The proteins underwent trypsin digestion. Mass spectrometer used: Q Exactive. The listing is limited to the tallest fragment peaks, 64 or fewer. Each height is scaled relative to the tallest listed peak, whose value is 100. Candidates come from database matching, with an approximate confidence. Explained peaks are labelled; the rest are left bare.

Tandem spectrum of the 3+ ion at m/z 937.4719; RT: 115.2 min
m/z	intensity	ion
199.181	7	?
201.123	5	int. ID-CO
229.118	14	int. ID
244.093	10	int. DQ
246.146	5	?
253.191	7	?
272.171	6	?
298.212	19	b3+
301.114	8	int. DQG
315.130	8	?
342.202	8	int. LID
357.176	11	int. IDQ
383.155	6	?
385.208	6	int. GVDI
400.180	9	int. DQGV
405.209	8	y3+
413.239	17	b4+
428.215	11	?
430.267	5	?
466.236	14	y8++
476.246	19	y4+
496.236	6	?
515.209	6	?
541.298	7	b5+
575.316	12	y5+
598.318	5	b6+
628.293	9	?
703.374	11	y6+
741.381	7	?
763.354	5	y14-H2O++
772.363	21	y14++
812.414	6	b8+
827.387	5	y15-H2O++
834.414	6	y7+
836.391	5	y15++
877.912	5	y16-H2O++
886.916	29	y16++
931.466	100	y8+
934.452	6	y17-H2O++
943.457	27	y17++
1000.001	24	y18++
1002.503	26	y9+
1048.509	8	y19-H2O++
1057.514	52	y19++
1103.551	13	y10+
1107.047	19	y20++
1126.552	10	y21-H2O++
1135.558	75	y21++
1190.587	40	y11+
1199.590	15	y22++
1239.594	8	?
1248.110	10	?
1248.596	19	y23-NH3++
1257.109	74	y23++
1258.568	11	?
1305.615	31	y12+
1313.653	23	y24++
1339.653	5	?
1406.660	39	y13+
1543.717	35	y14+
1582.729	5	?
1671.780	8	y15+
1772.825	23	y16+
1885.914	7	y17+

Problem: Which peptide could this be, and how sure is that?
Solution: ALIDQGVDIITQHTDSTAPMQVATER
Match confidence: high

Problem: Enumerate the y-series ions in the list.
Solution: y3, y4, y5, y6, y7, y8, y9, y10, y11, y12, y13, y14, y15, y16, y17, y18, y19, y20, y21, y22, y23 and y24.

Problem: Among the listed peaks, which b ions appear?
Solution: b3, b4, b5, b6 and b8.

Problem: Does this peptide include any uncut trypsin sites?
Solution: None.